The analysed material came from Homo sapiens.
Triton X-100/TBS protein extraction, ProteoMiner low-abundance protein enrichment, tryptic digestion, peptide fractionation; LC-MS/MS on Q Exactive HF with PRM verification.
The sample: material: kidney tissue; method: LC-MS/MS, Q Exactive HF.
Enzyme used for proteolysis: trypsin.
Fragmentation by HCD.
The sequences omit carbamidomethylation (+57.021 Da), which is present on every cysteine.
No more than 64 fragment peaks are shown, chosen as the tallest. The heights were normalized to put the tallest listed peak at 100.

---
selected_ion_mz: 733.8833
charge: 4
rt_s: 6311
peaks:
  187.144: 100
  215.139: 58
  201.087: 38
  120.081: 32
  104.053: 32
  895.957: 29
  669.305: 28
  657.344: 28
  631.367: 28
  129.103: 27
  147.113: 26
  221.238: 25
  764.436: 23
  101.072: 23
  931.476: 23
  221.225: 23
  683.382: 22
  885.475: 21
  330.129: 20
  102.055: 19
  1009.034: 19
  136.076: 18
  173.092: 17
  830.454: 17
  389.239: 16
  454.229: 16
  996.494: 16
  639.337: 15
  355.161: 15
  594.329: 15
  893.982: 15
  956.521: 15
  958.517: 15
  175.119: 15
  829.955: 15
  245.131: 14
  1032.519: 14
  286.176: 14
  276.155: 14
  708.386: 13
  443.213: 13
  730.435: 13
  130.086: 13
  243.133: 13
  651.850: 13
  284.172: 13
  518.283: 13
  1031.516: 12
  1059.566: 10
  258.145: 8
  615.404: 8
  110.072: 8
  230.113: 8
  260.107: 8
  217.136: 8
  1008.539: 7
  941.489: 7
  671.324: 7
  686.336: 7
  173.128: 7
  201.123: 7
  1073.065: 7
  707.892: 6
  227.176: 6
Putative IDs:
1) TLAEELMQTQQMLLNKEEAVLELEK picked at isotope +1, probability 0.90
Chemical formula: C126H215N31O44S2; Calculated monoisotopic mass: 2930.4981 Da; Intensity explained: 64%; From protein: Tyrosine-protein kinase Fer (FER, P16591); Position in protein: 311-335; Species: Homo sapiens; Precursor neutral mass: 2931.504 Da (M+1 peak); Order not shown by the fragments: T1-L2, E4-L6, M7-Q8, T9-Q10, L14-N15, E17-A19
Explained peaks:
mz,ion
187.144,a2
215.139,b2
201.087,internal AE
104.053,immonium M
657.344,b6
631.367,y5
129.103,y1-H2O
147.113,y1
764.436,y13++
101.072,immonium Q
885.475,y15-NH3++
330.129,internal AEE
102.055,immonium E
1009.034,y17++ isotope
173.092,internal AE-CO
830.454,y14++ isotope
389.239,y3
639.337,b6-H2O
594.329,y10++
893.982,y15++
829.955,y14++
245.131,internal LM
286.176,b3
276.155,y2
443.213,internal LAEE
730.435,y6
130.086,y1-NH3
243.133,internal EL
518.283,y4
1059.566,y9
258.145,y2-H2O
230.113,internal QT
260.107,internal MQ
217.136,internal LM-CO
1008.539,y17++
707.892,y12++
227.176,internal LL